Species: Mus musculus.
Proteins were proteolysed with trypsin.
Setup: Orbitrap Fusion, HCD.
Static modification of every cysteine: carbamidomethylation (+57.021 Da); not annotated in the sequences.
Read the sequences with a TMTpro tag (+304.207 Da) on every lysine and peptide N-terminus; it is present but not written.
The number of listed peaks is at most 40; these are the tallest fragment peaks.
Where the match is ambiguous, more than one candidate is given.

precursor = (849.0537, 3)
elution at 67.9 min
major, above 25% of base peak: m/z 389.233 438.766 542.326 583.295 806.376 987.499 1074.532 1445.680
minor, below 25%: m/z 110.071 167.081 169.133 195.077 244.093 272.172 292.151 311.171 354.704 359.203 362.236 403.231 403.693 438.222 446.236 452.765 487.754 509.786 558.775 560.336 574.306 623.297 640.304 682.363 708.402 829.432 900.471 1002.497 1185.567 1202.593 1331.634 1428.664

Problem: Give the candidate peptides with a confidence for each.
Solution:
  GPT(+79.97)PS(+79.97)PVNEQSSAFVHSSPR [near certain, 99%]

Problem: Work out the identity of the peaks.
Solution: 272.17 = y2, 359.20 = y3, 446.24 = y4, 583.30 = y5, 292.15 = y5^2+, 682.36 = y6, 829.43 = y7, 900.47 = y8, 987.50 = y9, 1074.53 = y10, 1202.59 = y11, 1331.63 = y12, 1445.68 = y13, 362.24 = b1, 640.30 = b3, 1185.57 = y11-17, 542.33 = b3-98, 806.38 = b5-98, 1002.50 = b7-98, 244.09 = internal NE, 311.17 = internal PVN, 110.07 = imm H